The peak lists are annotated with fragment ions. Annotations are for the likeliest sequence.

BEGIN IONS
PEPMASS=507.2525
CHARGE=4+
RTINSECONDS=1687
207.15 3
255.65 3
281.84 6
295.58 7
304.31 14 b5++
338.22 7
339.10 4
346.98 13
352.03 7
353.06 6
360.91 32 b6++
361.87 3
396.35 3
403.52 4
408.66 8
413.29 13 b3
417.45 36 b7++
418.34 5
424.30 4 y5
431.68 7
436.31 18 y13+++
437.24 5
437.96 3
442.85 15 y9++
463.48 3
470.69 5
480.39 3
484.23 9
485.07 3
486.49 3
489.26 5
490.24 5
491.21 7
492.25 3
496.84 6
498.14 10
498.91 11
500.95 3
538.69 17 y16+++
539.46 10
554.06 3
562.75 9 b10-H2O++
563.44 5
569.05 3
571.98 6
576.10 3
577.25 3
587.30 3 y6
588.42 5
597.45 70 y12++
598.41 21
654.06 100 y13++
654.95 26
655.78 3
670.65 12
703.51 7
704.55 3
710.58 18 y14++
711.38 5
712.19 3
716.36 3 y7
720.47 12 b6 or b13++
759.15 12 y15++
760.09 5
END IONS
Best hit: QRQPPLLGDHPAEYGGPHG
Match confidence: 99%
Other candidates: none
Modifications: none
Calculated mass: 2024.9817 Da
Intensity explained: 56%
Specificity: one end was not made by the enzyme

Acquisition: Organism: Homo sapiens. Sample conditions: material: breast cancer cell line chromatin; extract: chromatin immunoprecipitation (RIME). Proteolysis was carried out with trypsin. The peptide ions were fragmented by CID; the mass spectrometer was LTQ Orbitrap Velos. The fragment scans are low resolution (about ±0.5 m/z).